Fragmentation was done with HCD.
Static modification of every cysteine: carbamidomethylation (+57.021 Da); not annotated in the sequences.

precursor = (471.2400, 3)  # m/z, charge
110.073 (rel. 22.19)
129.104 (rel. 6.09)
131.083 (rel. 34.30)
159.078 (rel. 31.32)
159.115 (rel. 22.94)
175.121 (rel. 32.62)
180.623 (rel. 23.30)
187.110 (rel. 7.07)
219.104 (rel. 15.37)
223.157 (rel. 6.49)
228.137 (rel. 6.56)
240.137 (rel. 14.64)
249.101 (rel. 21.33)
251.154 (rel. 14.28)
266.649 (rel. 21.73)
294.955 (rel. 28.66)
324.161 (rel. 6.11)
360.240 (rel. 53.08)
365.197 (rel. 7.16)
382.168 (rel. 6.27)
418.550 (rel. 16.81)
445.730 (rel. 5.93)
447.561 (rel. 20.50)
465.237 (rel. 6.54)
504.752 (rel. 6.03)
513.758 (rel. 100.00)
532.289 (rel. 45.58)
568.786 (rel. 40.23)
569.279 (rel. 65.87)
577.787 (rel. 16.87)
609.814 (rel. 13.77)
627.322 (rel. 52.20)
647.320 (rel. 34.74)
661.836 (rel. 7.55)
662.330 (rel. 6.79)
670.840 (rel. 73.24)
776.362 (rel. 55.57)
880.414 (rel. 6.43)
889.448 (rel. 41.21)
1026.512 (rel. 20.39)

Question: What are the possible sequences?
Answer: ASVQHLEDGDGKR
Reliability: 0.99

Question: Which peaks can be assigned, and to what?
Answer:
110.073 → immonium H
131.083 → a2
159.078 → b2
159.115 → internal SV-CO
175.121 → y1
180.623 → y3²⁺
187.110 → internal SV
223.157 → internal HL-CO
228.137 → internal VQ
240.137 → b3-H2O
251.154 → internal HL
266.649 → y5²⁺
324.161 → y6²⁺
360.240 → y3
365.197 → internal VQH
418.550 → y11³⁺
447.561 → y12³⁺
465.237 → prec-H2O³⁺
504.752 → y9-H2O²⁺
513.758 → y9²⁺
532.289 → y5
568.786 → y10-H2O²⁺
569.279 → y10-NH3²⁺
577.787 → y10²⁺
627.322 → y11²⁺
647.320 → y6
661.836 → y12-H2O²⁺
662.330 → y12-NH3²⁺
670.840 → y12²⁺
776.362 → y7
889.448 → y8
1026.512 → y9